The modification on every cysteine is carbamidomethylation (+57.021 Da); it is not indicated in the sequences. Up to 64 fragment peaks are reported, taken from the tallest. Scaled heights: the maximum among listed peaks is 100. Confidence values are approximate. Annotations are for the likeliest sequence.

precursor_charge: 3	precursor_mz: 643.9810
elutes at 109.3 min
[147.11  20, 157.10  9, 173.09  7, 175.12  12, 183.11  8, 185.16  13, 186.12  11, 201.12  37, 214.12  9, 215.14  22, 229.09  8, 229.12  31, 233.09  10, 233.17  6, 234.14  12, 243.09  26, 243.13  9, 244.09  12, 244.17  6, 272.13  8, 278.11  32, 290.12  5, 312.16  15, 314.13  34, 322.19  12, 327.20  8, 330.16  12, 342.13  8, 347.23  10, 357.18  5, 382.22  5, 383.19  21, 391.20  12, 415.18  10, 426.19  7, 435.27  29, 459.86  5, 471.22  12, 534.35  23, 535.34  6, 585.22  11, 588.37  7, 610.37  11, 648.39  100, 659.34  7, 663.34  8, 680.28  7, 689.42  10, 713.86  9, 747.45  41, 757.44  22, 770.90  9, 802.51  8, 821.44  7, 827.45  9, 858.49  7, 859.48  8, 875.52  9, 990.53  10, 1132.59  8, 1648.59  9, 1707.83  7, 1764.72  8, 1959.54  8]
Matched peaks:
175.12,y1
215.14,a2
243.13,b2
322.19,y2
327.20,internal-NVL
342.13,internal-PED
357.18,b3
435.27,y3
471.22,b4
534.35,y4
585.22,internal-PEDQD
648.39,y5
680.28,b6-17
747.45,y6
858.49,y7-17
875.52,y7
990.53,y8
Best hit: LENNPEDQDQVNVLFR 0.99
Modifications: none | Elemental formula: C82H128N24O30 | Precursor error: -0.9 ppm | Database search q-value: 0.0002 | Protein match: histidine kinase (B9G79_15510, A0A1Z3NBM1) | Protein positions: 49-64 | Precursor neutral mass: 1928.921 Da | Residues the ladder does not order: L1-E2, P5-Q8

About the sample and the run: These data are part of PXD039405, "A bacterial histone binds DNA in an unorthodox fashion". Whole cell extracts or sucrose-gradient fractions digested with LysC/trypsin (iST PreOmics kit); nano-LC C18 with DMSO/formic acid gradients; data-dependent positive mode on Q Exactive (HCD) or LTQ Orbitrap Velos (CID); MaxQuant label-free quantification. Experimental condition: organism: Bdellovibrio bacteriovorus; material: cells; extract: whole cell extract; method: Q Exactive, HCD, 120 min gradient. The proteins were cleaved with trypsin. Frag. method: HCD.